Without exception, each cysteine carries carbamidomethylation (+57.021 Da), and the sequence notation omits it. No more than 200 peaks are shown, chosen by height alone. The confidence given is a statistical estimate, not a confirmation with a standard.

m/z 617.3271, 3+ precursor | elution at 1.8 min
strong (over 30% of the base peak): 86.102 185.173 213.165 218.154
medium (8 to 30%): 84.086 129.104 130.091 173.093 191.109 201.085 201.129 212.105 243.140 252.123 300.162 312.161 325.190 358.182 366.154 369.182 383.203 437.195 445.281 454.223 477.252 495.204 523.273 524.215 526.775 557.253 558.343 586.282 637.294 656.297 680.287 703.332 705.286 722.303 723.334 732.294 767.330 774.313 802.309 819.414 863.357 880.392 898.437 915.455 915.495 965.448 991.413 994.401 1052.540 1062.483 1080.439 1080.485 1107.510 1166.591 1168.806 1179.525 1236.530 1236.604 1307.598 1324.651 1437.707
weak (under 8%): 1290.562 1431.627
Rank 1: IVAELSANHNQDLNLAK - almost certain, 99%
Molecular formula: C79H132N24O27
Monoisotopic mass: 1848.9694 Da
Share of listed intensity explained: 27%
Protein: Pseudaminic acid synthase (pseI, O24980)
Location: 7-23
Protein's organism: Helicobacter pylori
Precursor neutral mass: 1848.959 Da
Assignments: [(218.154, "y2"), (445.281, "y4"), (558.343, "y5"), (915.495, "y8"), (1052.540, "y9"), (526.775, "y9^2"), (1166.591, "y10"), (1324.651, "y12"), (1437.707, "y13"), (819.414, "y15^2"), (213.165, "b2"), (703.332, "b13^2"), (129.104, "y1-H2O"), (130.091, "y1-NH3"), (201.129, "y2-NH3"), (898.437, "y8-NH3"), (1307.598, "y12-NH3"), (366.154, "internal NHN"), (437.195, "internal ANHN")]

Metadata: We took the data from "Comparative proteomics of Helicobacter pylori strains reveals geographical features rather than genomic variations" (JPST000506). The sample: organism: Helicobacter pylori. Protease used: trypsin.